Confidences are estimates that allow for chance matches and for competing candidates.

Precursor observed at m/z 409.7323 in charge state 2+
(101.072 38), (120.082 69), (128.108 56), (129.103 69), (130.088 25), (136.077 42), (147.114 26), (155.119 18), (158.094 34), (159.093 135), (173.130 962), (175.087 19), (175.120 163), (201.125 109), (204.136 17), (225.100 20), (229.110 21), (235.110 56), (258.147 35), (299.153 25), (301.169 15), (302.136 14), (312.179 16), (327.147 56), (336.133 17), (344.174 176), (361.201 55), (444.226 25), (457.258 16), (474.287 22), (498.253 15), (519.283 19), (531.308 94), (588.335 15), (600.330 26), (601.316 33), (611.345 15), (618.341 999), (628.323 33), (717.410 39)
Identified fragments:
mz,ion
175.120,y1 +R
361.201,y2 +W
474.287,y3 +I
531.308,y4 +G
618.341,y5 +S
717.410,y6 +V
201.125,b2 +TV
158.094,y1-NH3
344.174,y2-NH3
457.258,y3-NH3
600.330,y5-H2O
601.316,y5-NH3
173.130,a2
258.147,internal SGI
444.226,internal SGIW
159.093,imm W
Candidate: TVSGIWR
Confidence: 99%
Runners-up: nothing close
Calculated mass: 817.4446 Da
Error: +6.6 ppm
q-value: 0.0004
Stretches of unproven order: none

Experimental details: Enzyme: trypsin. Instrument and fragmentation method: Orbitrap Fusion Lumos, HCD.